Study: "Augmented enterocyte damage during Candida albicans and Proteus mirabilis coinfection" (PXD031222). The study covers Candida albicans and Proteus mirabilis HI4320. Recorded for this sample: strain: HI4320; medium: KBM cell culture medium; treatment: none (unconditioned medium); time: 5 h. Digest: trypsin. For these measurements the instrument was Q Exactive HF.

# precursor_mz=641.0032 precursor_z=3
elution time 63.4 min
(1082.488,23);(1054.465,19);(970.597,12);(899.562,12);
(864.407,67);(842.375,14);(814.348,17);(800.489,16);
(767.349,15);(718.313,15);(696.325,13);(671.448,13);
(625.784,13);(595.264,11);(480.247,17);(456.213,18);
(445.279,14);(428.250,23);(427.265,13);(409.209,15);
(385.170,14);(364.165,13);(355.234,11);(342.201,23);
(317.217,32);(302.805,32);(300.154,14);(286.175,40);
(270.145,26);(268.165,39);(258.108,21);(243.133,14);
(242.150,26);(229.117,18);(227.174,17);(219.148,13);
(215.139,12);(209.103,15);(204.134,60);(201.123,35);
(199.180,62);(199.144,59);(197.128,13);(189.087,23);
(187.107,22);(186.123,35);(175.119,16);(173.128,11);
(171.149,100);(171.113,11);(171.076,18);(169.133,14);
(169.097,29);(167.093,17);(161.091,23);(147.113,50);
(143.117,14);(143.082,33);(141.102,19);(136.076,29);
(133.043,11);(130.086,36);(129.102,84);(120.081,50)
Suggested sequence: STSAHC[Carbamidomethyl]IGHAVELIQLGK
Estimated probability: 99%
Chemical formula: C82H137N25O26S; Monoisotopic mass: 1919.9887 Da; Mass error: -0.5 ppm; Share of listed intensity explained: 37%; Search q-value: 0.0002; Source protein: 3-oxoacyl-[acyl-carrier-protein] synthase 1 (fabB, B4EZG2); Taxon: Proteus mirabilis; Neutral mass: 1919.988 Da; Specificity: one end was not made by the enzyme
Peaks accounted for:
129.102 → y1-H2O
130.086 → y1-NH3
133.043 → immonium C(cam)
147.113 → y1
161.091 → a2
171.076 → b2-H2O
186.123 → y2-H2O
187.107 → y2-NH3
189.087 → b2
204.134 → y2
258.108 → b3-H2O
300.154 → int. AVE
317.217 → y3
342.201 → int. VEL
355.234 → int. LIQ
427.265 → y4-H2O
428.250 → y4-NH3
445.279 → y4
625.784 → b12^2+
671.448 → y6
800.489 → y7
814.348 → b8
899.562 → y8
970.597 → y9